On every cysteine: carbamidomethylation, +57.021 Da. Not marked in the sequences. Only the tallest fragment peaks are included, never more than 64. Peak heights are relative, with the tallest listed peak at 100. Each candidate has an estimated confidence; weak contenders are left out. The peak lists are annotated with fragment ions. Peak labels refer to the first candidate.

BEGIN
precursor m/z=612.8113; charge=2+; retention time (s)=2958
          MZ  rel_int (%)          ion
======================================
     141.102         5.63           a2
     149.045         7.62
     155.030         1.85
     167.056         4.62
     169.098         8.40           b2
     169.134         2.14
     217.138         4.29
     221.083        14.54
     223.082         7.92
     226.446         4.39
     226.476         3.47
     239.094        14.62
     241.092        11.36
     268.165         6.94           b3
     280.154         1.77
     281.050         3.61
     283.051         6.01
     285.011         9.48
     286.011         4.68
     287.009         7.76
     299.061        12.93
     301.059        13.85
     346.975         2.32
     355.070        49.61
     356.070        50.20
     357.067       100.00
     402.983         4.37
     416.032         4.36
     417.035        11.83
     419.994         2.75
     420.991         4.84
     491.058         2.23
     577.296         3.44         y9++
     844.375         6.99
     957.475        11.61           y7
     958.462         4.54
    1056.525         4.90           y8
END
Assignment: APVPWHNIYQ, probability 0.30
Precursor neutral mass: 1223.608 Da

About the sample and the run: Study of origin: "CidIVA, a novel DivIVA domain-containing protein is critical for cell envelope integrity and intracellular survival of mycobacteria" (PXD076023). The sample: organism: Mycobacterium smegmatis; material: cell lysate immunoprecipitate; treatment: anti-FLAG pull-down; time: 12 h growth. Proteins were digested with trypsin. How were the spectra acquired? On orbitrap, using HCD.